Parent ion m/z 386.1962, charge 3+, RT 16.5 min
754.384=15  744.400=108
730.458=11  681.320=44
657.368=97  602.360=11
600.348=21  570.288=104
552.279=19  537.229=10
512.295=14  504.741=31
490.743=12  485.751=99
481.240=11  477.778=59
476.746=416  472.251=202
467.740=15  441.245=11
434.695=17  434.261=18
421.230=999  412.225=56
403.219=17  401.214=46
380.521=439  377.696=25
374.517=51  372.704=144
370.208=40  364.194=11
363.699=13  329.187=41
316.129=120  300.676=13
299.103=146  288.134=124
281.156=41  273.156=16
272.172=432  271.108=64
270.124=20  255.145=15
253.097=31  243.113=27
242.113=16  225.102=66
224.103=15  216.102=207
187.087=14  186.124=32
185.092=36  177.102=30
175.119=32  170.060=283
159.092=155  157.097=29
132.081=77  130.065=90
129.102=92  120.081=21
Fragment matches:
175.12,y1
272.17,y2
401.21,y3
472.25,y4
600.35,y5
300.68,y5²⁺
657.37,y6
329.19,y6²⁺
744.40,y7
372.70,y7²⁺
421.23,y8²⁺
281.16,y8³⁺
485.75,y9²⁺
316.13,b2
255.15,y2-NH3
363.70,y7-H2O²⁺
364.19,y7-NH3²⁺
412.23,y8-H2O²⁺
476.75,y9-H2O²⁺
434.70,b8-NH3²⁺
288.13,a2
380.52,precursor-NH3³⁺
157.10,PS-CO internal
185.09,PS internal
186.12,GK internal
224.10,PSG-H2O internal
242.11,PSG internal
273.16,SGK internal
370.21,PSGK internal
441.25,PSGKA internal
570.29,PSGKAE internal
159.09,immonium W
ID: WEPSGKAEPR - 0.99
Modified residues: none
Chemical formula: C51H77N15O16
Calculated monoisotopic mass: 1155.5673 Da
Bond coverage: 9 of 9
Precursor neutral mass: 1155.567 Da
Residues whose order the peaks leave open: none

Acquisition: Method used for fragmentation: HCD. The sample consists of synthetic peptides.